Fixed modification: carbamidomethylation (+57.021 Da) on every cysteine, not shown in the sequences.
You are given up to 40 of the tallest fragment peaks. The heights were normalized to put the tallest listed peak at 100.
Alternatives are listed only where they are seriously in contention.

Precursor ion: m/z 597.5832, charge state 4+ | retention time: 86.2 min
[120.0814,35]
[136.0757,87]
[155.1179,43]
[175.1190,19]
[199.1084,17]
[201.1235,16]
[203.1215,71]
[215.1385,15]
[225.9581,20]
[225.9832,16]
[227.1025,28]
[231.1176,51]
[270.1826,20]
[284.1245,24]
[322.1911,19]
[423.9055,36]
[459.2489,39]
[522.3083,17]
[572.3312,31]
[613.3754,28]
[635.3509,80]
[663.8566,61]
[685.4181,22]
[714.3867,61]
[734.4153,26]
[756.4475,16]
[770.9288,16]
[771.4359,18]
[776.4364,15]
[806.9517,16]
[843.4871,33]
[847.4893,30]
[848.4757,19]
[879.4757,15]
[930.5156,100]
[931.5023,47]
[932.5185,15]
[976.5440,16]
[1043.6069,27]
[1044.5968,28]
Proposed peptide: VMVGLLYALTGPELSSALLHFR
Probability: 0.99
Modified residues: none
Calculated mass: 2386.3083 Da
Precursor mass error: -1.9 ppm
Share of listed intensity explained: 81%
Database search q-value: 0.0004
Source protein: Microsomal glutathione S-transferase 1 (MGST1, A0A2U9BAV4)
Protein's organism: Scophthalmus maximus
Measured neutral mass: 2386.304 Da
Cleavage: one end was not made by the enzyme
Order not fixed by the main ion series: V1-M2, V3-L6, P12-E13
Fragment annotation:
  930.52 y8
  136.08 imm. Y
  635.35 y11^2+
  203.12 a2
  714.39 y13^2+
  663.86 y12^2+
  231.12 b2
  459.25 y3
  423.91 y11^3+
  120.08 imm. F
  843.49 y7
  572.33 y4
  847.49 b8
  613.38 b6
  227.10 internal PE
  1043.61 y9
  284.12 internal GPE
  685.42 y5
  270.18 internal VGL
  175.12 y1
  322.19 y2
  771.44 y14^2+ M+1
  199.11 internal PE-CO
  522.31 y9^2+
  201.12 internal LS
  770.93 y14^2+
  756.45 y6
  879.48 y16-NH3^2+
  776.44 b7
  215.14 internal LT

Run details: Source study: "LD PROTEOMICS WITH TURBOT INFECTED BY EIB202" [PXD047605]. Organism(s): Scophthalmus maximus. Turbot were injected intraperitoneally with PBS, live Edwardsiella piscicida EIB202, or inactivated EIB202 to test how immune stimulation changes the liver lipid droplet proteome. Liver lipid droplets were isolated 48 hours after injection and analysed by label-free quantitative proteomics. The sample: material: liver lipid droplets; time: 48 hours post-injection; treatment: PBS injection (control). The digesting enzyme was trypsin. Setup: Q Exactive HF, HCD.